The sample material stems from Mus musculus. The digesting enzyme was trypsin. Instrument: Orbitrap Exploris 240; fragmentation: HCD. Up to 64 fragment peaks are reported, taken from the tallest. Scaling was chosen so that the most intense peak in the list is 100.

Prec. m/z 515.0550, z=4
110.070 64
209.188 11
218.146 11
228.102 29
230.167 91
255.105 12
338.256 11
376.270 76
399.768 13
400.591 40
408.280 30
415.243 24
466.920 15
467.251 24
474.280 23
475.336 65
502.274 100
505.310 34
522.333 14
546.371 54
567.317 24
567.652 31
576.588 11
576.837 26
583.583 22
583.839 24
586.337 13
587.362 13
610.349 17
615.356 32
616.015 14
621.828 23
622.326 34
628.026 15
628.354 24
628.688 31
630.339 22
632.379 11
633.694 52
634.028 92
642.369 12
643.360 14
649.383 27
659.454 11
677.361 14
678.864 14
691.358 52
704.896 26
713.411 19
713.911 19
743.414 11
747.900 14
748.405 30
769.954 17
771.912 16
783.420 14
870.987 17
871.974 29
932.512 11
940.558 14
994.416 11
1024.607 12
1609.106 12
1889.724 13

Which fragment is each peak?
  502.274 b3
  230.167 intact tag
  376.270 y1
  475.336 y2
  546.371 y3
  691.358 b10-NH3 2+
  400.591 y8 3+
  622.326 b9 2+ 13C
  615.356 b4
  408.280 y5 2+
  649.383 y9-NH3 2+
  415.243 b2
  467.251 b10 3+ 13C
  621.828 b9 2+
  474.280 a3
  713.911 y10-NH3 2+ 13C
  713.411 y10-NH3 2+
  769.954 y11-NH3 2+
  466.920 b10 3+
  522.333 y7 2+
  783.420 b12-NH3 2+
  747.900 b11-NH3 2+
  587.362 a4
  399.768 y5-NH3 2+
  586.337 y13 3+
  659.454 y4
  743.414 b5

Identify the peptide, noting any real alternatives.
* [+229.1629]-ANSLQDRIDRLAVK[+229.1629] (99%)

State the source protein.
Actin-binding protein WASF3 (Wasf3, Q8VHI6), residues 66 to 79.

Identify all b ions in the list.
b2, b3, b4, b5, b9 and b10.